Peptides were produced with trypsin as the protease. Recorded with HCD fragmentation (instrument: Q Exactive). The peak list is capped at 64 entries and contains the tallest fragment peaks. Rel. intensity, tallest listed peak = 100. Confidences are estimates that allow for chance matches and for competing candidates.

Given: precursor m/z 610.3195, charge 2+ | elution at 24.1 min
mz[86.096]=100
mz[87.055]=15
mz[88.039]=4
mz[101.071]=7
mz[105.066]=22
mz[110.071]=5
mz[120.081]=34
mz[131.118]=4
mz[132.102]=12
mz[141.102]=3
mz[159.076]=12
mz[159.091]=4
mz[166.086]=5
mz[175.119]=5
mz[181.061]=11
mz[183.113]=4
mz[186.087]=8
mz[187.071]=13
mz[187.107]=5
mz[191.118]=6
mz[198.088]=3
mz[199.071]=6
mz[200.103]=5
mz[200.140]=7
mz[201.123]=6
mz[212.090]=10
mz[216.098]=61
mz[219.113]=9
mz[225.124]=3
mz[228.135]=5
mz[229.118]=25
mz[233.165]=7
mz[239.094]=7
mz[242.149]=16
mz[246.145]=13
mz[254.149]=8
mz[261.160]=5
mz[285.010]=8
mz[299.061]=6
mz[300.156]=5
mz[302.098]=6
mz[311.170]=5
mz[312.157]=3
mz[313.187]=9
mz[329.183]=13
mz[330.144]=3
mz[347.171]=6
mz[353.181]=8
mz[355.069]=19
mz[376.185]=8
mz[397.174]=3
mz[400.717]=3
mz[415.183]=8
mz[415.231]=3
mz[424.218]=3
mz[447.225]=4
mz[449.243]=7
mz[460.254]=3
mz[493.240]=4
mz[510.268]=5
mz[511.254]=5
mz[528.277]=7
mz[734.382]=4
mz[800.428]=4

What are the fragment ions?
m/z 132.102: y1 +I
m/z 246.145: y2 +N
m/z 216.098: b2 +SQ
m/z 329.183: b3 +L
m/z 528.277: b5 +QA
m/z 228.135: y2-H2O
m/z 229.118: y2-NH3
m/z 300.156: y3-NH3
m/z 415.183: y4-NH3
m/z 198.088: b2-H2O
m/z 199.071: b2-NH3
m/z 311.170: b3-H2O
m/z 312.157: b3-NH3
m/z 510.268: b5-H2O
m/z 511.254: b5-NH3
m/z 159.076: internal DA-CO
m/z 186.087: internal AN
m/z 187.071: internal DA
m/z 191.118: internal AF-CO
m/z 200.103: internal QA
m/z 219.113: internal AF
m/z 233.165: internal FL-CO
m/z 242.149: internal QL
m/z 261.160: internal FL
m/z 313.187: internal LQA
m/z 347.171: internal QAF
m/z 376.185: internal FLD
m/z 447.225: internal AFLD
m/z 460.254: internal LQAF
m/z 86.096: imm L/I
m/z 87.055: imm N
m/z 88.039: imm D
m/z 101.071: imm Q
m/z 120.081: imm F

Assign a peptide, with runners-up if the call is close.
SQLQAFLDANI
Confidence: 99%
Also possible: none close